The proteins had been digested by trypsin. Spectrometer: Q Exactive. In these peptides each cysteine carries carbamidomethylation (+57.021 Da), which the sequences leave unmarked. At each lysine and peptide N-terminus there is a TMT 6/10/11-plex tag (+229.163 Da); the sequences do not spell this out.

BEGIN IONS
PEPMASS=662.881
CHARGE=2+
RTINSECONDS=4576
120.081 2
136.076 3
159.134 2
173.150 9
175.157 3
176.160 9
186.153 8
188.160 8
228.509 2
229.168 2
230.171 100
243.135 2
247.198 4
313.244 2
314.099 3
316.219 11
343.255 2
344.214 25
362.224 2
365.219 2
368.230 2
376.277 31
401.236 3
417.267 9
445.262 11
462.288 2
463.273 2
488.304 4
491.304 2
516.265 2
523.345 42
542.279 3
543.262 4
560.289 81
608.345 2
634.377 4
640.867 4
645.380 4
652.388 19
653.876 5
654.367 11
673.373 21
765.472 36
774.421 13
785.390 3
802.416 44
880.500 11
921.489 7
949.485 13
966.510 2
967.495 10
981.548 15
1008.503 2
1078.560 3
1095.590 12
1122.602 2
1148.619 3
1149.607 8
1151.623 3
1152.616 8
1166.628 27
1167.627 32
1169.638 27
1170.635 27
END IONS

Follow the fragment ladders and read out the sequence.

Precursor neutral mass is 1323.747 Da (m/z 662.881, charge state 2+).

y series read C-terminus first; origin at water plus a proton (19.018):
y1 376.277: +357.259 = K(+229.16)
y2 523.345: +147.068 = F
y3 652.388: +129.043 = E
y4 765.472: +113.084 = L/I
y5 880.500: +115.028 = D
y6 981.548: +101.048 = T
Step from the last y ion to MH+: 343.21 = N with the terminal +229.16

b series (read from the N-terminus; start 1.007, a proton):
b1 344.214: +343.207 = N with the terminal +229.16
b2 445.262: +101.048 = T
b3 560.289: +115.027 = D
b4 673.373: +113.084 = L/I
b5 802.416: +129.043 = E
b6 949.485: +147.069 = F
The gap from the last b ion to the whole peptide (MH+, less water) is 357.26, which corresponds to K(+229.16)

The peptide comes out as NTDLEFK, calculated mass 1323.744 Da. The mass differences alone cannot distinguish L from I.

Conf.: 0.99
Fragment annotation: 230.171 -> tag ion, 560.289 -> b3, 802.416 -> b5, 523.345 -> y2, 765.472 -> y4, 376.277 -> y1, 344.214 -> b1, 673.373 -> b4, 652.388 -> y3, 981.548 -> y6, 774.421 -> a5, 949.485 -> b6, 316.219 -> a1, 880.500 -> y5, 445.262 -> b2, 654.367 -> p-NH3++, 417.267 -> a2, 921.489 -> a6, 653.876 -> p-H2O++, 645.380 -> a4, 543.262 -> b3-NH3, 634.377 -> y3-H2O, 785.390 -> b5-NH3, 542.279 -> b3-H2O, 120.081 -> imm. F, 243.135 -> LE internal